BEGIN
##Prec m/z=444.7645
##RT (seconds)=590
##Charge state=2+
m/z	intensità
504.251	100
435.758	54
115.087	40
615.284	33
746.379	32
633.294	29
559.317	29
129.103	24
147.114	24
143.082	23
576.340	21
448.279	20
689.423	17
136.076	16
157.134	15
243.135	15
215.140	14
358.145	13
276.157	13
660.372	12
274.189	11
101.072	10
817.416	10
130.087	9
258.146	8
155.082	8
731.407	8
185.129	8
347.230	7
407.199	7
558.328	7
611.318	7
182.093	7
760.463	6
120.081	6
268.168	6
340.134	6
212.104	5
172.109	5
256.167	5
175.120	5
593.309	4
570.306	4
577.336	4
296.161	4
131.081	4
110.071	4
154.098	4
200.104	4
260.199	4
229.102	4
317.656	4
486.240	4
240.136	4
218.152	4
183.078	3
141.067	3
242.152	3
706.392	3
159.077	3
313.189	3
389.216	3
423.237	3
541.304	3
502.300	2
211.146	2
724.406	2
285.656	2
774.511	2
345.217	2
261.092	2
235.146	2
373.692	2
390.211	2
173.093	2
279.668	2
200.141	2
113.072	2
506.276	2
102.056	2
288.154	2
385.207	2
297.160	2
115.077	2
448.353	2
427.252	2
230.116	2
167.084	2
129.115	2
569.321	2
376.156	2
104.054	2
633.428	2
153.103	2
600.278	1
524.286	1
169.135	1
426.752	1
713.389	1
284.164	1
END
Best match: QAIQTSLK
Confidence: 0.99
Alternatives: none found
Theoretical neutral mass: 887.5076 Da; Bond coverage: 7 of 7; Taxon: Acididesulfobacillus acetoxydans; Neutral mass: 887.514 Da; Order not shown by the fragments: none
Peaks accounted for: a1 = 101.07; y1-H2O = 129.10; y1-NH3 = 130.09; y1 = 147.11; a2 = 172.11; b2-H2O = 182.09; b2-NH3 = 183.08; b2 = 200.10; y2 = 260.20; y5-H2O++ = 279.67; b3-NH3 = 296.16; b3 = 313.19; y6++ = 345.22; y3 = 347.23; b4-H2O = 423.24; parent-H2O++ = 435.76; y4 = 448.28; b5-H2O = 524.29; y5-H2O = 558.33; y5-NH3 = 559.32; y5 = 576.34; b6-H2O = 611.32; y6 = 689.42; b7-H2O = 724.41; y7 = 760.46
Likely co-fragmented peptide: AAIEPMEK [z=2] - b2 = 143.08; b3 = 256.17; y2 = 276.16; y3 = 407.20; y4 = 504.25; y5 = 633.29; y6 = 746.38; y7 = 817.42

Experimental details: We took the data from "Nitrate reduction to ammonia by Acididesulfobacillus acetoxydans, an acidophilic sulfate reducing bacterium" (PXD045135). The biological material was derived from Acididesulfobacillus acetoxydans. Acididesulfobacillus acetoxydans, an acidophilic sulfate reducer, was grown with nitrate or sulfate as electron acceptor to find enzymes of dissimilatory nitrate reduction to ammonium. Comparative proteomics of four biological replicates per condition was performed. Protein digestion was performed with trypsin. Recorded with HCD fragmentation (instrument: Orbitrap Exploris 480).